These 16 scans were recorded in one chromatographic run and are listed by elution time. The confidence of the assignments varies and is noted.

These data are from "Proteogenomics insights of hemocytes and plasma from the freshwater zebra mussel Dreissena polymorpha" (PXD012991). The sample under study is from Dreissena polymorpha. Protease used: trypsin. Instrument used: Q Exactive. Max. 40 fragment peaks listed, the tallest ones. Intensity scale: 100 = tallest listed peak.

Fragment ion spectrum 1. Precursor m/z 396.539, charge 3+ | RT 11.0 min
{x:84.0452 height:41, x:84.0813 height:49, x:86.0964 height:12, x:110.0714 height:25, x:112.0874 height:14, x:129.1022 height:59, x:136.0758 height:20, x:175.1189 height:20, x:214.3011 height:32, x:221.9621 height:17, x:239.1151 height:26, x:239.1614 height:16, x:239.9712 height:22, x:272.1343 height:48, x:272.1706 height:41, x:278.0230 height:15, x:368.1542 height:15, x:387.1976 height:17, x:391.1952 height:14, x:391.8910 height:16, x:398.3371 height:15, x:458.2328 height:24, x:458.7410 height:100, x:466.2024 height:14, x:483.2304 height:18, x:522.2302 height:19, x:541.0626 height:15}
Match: RDPNNYRPR
Confidence in the match: 0.75
Alternative assignments: none
Peak annotations:
- 112.0874: immonium R-NH3
- 136.0758: immonium Y
- 175.1189: y1
- 272.1343: b2
- 272.1706: y2
- 458.7410: y7²⁺
- 466.2024: b4-NH3
- 483.2304: b4

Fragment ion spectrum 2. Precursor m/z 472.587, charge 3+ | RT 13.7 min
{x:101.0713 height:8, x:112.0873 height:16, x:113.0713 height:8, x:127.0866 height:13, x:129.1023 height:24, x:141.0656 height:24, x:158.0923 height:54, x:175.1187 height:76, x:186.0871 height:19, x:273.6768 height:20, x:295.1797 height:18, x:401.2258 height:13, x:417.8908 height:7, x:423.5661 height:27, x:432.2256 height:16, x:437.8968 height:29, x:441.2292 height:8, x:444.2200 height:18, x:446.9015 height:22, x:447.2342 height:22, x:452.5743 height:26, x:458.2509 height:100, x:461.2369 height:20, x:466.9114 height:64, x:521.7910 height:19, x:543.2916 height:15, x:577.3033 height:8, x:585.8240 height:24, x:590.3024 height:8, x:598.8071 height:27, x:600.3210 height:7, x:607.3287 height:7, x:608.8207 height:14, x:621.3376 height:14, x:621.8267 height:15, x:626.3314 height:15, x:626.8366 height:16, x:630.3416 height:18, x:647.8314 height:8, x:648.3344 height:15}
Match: no peptide assigned

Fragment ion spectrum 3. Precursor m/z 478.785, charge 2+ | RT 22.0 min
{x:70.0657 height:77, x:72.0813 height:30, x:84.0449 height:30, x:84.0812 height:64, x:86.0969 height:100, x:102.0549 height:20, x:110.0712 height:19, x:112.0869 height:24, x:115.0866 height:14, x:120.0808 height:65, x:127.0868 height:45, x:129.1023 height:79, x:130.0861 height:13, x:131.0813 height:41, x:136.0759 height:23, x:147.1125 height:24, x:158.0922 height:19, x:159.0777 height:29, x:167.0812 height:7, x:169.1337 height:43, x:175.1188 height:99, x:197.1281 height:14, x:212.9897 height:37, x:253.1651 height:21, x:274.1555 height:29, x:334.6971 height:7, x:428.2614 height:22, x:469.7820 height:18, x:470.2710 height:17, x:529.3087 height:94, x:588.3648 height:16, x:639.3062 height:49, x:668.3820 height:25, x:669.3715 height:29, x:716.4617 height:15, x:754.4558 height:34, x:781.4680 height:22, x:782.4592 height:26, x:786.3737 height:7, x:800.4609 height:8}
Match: SALRPSGLR
Confidence in the match: 0.65
Alternative assignments: none
Peak annotations:
- 70.0657: immonium P
- 86.0969: immonium L/I
- 112.0869: immonium R-NH3
- 131.0813: a2
- 158.0922: y1-NH3
- 159.0777: b2
- 175.1188: y1
- 334.6971: y6-NH3²⁺
- 428.2614: b4
- 469.7820: precursor-H2O²⁺
- 470.2710: precursor-NH3²⁺
- 529.3087: y5
- 668.3820: y6-NH3
- 669.3715: b7
- 754.4558: a8
- 781.4680: y7-NH3
- 782.4592: b8

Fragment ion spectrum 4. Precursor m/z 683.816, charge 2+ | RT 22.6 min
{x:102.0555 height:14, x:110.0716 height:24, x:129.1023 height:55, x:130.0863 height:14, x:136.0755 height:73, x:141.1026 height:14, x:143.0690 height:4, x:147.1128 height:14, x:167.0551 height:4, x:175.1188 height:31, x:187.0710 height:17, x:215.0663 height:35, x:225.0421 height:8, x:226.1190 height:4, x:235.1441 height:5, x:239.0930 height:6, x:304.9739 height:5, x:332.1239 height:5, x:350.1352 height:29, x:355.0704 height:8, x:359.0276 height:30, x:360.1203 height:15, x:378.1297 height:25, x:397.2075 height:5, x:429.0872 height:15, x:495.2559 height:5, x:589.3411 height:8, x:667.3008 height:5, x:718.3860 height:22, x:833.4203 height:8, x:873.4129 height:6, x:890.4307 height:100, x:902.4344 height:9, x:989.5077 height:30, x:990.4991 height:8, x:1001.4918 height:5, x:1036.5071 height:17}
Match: unknown

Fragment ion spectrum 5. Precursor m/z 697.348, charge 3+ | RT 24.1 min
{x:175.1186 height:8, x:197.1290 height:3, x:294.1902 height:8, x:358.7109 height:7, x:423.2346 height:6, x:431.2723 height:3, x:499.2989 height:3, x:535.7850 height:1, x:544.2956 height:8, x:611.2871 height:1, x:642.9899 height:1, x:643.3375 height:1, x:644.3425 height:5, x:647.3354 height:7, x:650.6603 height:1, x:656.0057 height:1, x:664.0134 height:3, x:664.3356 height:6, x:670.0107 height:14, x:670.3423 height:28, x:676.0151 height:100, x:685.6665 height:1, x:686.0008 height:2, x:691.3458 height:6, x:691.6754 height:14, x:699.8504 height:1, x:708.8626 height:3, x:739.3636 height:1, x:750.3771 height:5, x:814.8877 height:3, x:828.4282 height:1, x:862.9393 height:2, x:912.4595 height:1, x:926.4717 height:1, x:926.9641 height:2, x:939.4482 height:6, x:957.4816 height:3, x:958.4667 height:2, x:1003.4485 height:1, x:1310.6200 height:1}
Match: unidentified

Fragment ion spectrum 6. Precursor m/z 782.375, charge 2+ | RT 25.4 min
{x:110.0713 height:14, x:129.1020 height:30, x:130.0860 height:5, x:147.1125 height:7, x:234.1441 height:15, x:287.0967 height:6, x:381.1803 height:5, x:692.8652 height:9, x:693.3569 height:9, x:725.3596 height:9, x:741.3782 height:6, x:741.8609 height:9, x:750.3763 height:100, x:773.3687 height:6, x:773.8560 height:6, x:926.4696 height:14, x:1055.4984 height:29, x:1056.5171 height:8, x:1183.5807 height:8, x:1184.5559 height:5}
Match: DNGVRPSSLEQM(ox)SK
Confidence in the match: 0.90
Alternative assignments: none
Matched intensity: 77%
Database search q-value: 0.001
Stretches of unproven order: D1-G3, V4-L9
Peak annotations:
- 129.1020: y1-H2O
- 130.0860: y1-NH3
- 147.1125: y1
- 234.1441: y2
- 287.0967: b3
- 381.1803: y3
- 750.3763: precursor-CH4SO²⁺
- 773.3687: precursor-H2O²⁺
- 773.8560: precursor-NH3²⁺
- 926.4696: b9
- 1055.4984: b10
- 1183.5807: b11

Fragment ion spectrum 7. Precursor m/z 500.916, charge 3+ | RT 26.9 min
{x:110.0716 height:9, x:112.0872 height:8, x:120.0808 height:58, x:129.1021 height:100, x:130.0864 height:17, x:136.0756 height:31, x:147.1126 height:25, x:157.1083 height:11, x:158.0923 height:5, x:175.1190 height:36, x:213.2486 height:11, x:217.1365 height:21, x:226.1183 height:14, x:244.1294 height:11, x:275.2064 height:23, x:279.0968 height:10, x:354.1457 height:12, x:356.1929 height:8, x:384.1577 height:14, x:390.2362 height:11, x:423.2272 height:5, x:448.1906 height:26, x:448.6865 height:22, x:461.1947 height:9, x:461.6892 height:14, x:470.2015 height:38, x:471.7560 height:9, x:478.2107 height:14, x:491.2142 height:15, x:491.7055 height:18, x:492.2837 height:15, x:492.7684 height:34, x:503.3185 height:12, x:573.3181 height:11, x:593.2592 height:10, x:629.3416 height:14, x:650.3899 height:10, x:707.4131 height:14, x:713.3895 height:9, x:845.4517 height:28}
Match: KYDADNSGFLDKK
Confidence in the match: 0.98
Alternative assignments: none
Matched intensity: 41%
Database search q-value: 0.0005
Stretches of unproven order: K1-D5, N6-S7
Peak annotations:
- 120.0808: immonium F
- 129.1021: y1-H2O
- 130.0864: y1-NH3
- 136.0756: immonium Y
- 147.1126: y1
- 275.2064: y2
- 390.2362: y3
- 503.3185: y4
- 593.2592: b5
- 650.3899: y5
- 707.4131: y6

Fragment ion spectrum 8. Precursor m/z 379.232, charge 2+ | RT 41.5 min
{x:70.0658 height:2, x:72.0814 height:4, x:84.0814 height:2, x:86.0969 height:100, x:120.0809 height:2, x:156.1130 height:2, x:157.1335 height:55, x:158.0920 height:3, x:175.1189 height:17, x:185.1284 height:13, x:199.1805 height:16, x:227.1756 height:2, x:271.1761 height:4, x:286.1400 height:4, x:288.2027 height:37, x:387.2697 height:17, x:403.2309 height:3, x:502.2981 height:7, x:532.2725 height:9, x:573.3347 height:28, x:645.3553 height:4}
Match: AIADVIR
Confidence in the match: 0.90
Alternative assignments: none
Matched intensity: 87%
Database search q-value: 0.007
Stretches of unproven order: A1-I2
Peak annotations:
- 72.0814: immonium V
- 86.0969: immonium L/I
- 157.1335: a2
- 158.0920: y1-NH3
- 175.1189: y1
- 185.1284: b2
- 271.1761: y2-NH3
- 286.1400: int ADV
- 288.2027: y2
- 387.2697: y3
- 502.2981: y4
- 573.3347: y5

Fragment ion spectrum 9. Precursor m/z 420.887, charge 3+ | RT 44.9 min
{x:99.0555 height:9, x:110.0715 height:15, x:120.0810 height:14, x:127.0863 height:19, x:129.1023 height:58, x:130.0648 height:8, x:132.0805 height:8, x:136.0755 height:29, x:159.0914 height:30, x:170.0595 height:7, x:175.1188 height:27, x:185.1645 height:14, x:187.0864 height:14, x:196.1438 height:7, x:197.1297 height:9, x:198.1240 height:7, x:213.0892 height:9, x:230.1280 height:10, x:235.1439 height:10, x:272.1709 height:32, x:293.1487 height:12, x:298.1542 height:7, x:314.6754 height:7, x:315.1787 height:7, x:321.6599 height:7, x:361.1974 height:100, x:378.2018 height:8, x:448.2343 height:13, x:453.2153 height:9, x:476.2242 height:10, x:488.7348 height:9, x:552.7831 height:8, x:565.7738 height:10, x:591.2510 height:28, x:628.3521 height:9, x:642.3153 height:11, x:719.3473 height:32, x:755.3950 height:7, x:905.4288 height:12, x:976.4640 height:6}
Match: unidentified

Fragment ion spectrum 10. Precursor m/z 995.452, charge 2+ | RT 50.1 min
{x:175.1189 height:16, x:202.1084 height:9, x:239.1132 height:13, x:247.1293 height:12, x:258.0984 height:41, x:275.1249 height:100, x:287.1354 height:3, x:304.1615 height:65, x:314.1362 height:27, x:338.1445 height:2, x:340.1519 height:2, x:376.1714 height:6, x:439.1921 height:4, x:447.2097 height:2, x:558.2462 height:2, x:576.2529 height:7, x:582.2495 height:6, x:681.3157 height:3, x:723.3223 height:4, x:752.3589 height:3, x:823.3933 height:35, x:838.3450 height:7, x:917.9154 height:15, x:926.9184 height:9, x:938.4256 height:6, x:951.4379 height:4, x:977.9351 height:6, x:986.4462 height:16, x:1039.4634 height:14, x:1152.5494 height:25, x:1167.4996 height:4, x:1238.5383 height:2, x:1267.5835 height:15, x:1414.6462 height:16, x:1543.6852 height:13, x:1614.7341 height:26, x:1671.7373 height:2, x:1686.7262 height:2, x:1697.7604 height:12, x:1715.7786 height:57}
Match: HHTAEFDITDAAVYDER
Confidence in the match: 0.99
Alternative assignments: none
Matched intensity: 85%
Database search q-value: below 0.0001
Stretches of unproven order: Y14-D15
Peak annotations:
- 175.1189: y1
- 239.1132: int HT
- 247.1293: a2
- 275.1249: b2
- 287.1354: y2-NH3
- 304.1615: y2
- 376.1714: b3
- 439.1921: int HTAE
- 447.2097: b4
- 558.2462: b5-H2O
- 576.2529: b5
- 582.2495: y4
- 681.3157: y5
- 723.3223: b6
- 752.3589: y6
- 823.3933: y7
- 838.3450: b7
- 917.9154: y16-H2O²⁺
- 926.9184: y16²⁺
- 938.4256: y8
- 951.4379: b8
- 986.4462: precursor-H2O²⁺
- 1039.4634: y9
- 1152.5494: y10
- 1167.4996: b10
- 1238.5383: b11
- 1267.5835: y11
- 1414.6462: y12
- 1543.6852: y13
- 1614.7341: y14
- 1686.7262: b15
- 1697.7604: y15-H2O
- 1715.7786: y15

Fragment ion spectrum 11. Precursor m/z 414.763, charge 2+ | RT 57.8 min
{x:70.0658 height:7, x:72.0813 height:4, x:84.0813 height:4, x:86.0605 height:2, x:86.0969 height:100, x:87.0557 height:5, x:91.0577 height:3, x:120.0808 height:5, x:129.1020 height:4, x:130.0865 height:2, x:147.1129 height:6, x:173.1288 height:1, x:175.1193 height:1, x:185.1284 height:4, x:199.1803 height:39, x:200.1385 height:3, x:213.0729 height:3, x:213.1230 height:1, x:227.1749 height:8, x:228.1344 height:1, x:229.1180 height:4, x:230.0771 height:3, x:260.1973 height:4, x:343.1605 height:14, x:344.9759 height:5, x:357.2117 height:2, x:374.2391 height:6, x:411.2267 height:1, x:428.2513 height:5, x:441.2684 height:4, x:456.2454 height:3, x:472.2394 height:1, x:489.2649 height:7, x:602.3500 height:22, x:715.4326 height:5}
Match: LLLDNLK
Confidence in the match: 0.98
Alternative assignments: none
Matched intensity: 84%
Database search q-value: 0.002
Source protein: DDHD domain-containing protein (DPMN_015769, A0A9D4NDG2)
Position in protein: 1387-1393
Stretches of unproven order: none
Peak annotations:
- 84.0813: immonium K-NH3
- 86.0969: immonium L/I
- 87.0557: immonium N
- 129.1020: y1-H2O
- 130.0865: y1-NH3
- 147.1129: y1
- 199.1803: a2
- 200.1385: int NL-CO
- 227.1749: b2
- 228.1344: int NL
- 229.1180: int LD
- 230.0771: int DN
- 260.1973: y2
- 343.1605: int LDN
- 357.2117: y3-NH3
- 374.2391: y3
- 456.2454: int LLDN
- 472.2394: y4-NH3
- 489.2649: y4
- 602.3500: y5
- 715.4326: y6

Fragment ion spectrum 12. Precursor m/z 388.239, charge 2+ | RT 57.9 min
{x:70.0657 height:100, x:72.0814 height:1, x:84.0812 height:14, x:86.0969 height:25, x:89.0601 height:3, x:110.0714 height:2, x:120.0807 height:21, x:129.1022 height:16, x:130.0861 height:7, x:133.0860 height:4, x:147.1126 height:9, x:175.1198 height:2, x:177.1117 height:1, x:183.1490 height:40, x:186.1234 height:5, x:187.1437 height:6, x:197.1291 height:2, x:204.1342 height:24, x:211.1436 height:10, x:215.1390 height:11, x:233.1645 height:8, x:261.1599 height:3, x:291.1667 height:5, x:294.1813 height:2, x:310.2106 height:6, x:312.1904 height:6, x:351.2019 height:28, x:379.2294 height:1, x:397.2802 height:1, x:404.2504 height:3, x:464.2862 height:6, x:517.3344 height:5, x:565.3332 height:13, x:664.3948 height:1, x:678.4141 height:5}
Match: LTLPFGK
Confidence in the match: 0.55
Alternative assignments: PIGTIFK, probability 0.20
Peak annotations (best match):
- 70.0657: immonium P
- 84.0812: immonium K-NH3
- 86.0969: immonium L/I
- 120.0807: immonium F
- 129.1022: y1-H2O
- 130.0861: y1-NH3
- 147.1126: y1
- 183.1490: int LP-CO
- 186.1234: y2-H2O
- 187.1437: a2
- 197.1291: b2-H2O
- 204.1342: y2
- 211.1436: int LP
- 215.1390: b2
- 294.1813: int TLP-H2O
- 310.2106: b3-H2O
- 312.1904: int TLP
- 351.2019: y3
- 379.2294: precursor-H2O²⁺

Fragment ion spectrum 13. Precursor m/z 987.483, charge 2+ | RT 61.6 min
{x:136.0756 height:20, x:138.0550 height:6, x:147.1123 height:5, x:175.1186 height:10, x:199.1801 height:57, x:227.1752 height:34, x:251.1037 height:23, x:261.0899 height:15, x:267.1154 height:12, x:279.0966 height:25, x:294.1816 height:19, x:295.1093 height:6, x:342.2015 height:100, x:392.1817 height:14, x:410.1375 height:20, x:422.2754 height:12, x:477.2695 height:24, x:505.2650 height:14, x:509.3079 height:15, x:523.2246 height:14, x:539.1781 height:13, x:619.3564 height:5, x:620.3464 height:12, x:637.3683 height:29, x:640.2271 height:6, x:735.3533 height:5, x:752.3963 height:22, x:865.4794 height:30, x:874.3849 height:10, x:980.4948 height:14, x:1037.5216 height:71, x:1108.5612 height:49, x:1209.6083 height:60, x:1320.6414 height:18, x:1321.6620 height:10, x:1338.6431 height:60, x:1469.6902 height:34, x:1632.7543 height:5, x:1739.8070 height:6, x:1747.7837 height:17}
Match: LIDYMETAGDIDQSKFK
Confidence in the match: 0.99
Alternative assignments: none
Matched intensity: 96%
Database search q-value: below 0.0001
Source protein: Transcobalamin-like C-terminal domain-containing protein (DPMN_089122, A0A9D4KVD0)
Position in protein: 61-77
Stretches of unproven order: none
Peak annotations:
- 136.0756: immonium Y
- 147.1123: y1
- 199.1801: a2
- 227.1752: b2
- 251.1037: int DY-CO
- 261.0899: int ME
- 267.1154: int YM-CO
- 279.0966: int DY
- 294.1816: y2
- 295.1093: int YM
- 342.2015: b3
- 392.1817: int IDY
- 410.1375: int DYM
- 422.2754: y3
- 477.2695: a4
- 505.2650: b4
- 509.3079: y4
- 523.2246: int IDYM
- 539.1781: int DYME
- 619.3564: y5-H2O
- 620.3464: y5-NH3
- 637.3683: y5
- 735.3533: y13²⁺
- 752.3963: y6
- 865.4794: y7
- 874.3849: y15²⁺
- 980.4948: y8
- 1037.5216: y9
- 1108.5612: y10
- 1209.6083: y11
- 1320.6414: y12-H2O
- 1338.6431: y12
- 1469.6902: y13
- 1632.7543: y14
- 1747.7837: y15

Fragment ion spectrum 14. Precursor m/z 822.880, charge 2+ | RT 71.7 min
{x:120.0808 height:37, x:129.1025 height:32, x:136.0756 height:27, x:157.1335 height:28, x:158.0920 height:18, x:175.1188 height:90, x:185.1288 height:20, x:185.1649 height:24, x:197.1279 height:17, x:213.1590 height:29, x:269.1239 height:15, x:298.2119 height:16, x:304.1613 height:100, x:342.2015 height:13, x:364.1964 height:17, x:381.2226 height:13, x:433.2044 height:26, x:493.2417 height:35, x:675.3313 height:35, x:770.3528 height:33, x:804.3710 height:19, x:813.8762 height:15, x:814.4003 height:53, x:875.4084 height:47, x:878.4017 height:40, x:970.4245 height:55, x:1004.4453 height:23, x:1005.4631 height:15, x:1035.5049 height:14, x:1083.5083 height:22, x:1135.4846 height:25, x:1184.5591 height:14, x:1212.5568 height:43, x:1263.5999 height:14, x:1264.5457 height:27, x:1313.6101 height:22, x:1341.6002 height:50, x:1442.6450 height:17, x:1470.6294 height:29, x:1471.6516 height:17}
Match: (pyro)-QLREMEAELEEER
Confidence in the match: 0.99
Alternative assignments: none
Matched intensity: 67%
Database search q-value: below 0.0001
Source protein: Myosin motor domain-containing protein (DPMN_026642, A0A9D4RDQ0)
Position in protein: 1490-1502
Stretches of unproven order: Q1-R3
Peak annotations:
- 158.0920: y1-NH3
- 175.1188: y1
- 197.1279: a2
- 304.1613: y2
- 364.1964: b3-NH3
- 381.2226: b3
- 433.2044: y3
- 493.2417: b4-NH3
- 675.3313: y5
- 770.3528: b6
- 804.3710: y6
- 813.8762: precursor-H2O²⁺
- 875.4084: y7
- 970.4245: b8
- 1004.4453: y8
- 1083.5083: b9
- 1135.4846: y9
- 1184.5591: a10
- 1212.5568: b10
- 1264.5457: y10
- 1313.6101: a11
- 1341.6002: b11
- 1442.6450: a12
- 1470.6294: b12

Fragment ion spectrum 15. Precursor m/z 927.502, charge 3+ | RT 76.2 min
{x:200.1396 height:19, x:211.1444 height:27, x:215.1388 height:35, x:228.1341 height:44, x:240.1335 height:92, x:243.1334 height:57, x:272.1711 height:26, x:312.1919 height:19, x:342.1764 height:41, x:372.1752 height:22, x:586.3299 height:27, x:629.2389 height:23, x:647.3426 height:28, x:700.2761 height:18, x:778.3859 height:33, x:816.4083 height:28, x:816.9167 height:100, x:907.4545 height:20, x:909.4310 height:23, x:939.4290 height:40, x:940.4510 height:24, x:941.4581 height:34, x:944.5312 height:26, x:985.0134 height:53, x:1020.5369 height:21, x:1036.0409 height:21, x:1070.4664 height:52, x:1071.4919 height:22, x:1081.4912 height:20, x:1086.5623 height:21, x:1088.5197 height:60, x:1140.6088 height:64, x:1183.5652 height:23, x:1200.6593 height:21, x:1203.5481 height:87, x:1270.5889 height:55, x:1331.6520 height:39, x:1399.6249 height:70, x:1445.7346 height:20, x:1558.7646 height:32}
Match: no peptide assigned

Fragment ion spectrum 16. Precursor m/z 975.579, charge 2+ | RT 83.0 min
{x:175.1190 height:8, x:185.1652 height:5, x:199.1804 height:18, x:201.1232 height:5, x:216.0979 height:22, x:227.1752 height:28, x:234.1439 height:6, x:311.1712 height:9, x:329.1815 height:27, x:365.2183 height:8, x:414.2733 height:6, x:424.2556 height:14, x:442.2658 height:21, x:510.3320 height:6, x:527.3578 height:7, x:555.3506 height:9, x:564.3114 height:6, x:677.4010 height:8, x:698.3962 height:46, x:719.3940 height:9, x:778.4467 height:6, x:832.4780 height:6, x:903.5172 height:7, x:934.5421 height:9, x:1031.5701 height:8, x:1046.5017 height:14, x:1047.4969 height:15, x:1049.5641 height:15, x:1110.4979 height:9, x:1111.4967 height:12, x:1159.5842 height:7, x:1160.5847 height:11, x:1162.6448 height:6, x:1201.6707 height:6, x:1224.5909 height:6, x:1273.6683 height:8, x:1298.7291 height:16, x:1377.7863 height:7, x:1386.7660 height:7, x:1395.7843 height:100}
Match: unassigned
Seems to contain ions of: LLSQLPPAVQALTGVDLSK/2 at m/z 975.57, with b2 227.1752, y2 234.1439, b4 442.2658, b5 555.3506, y7 719.3940, y8 832.4780, y9 903.5172, y10 1031.5701, y12 1201.6707, y13 1298.7291, y14 1395.7843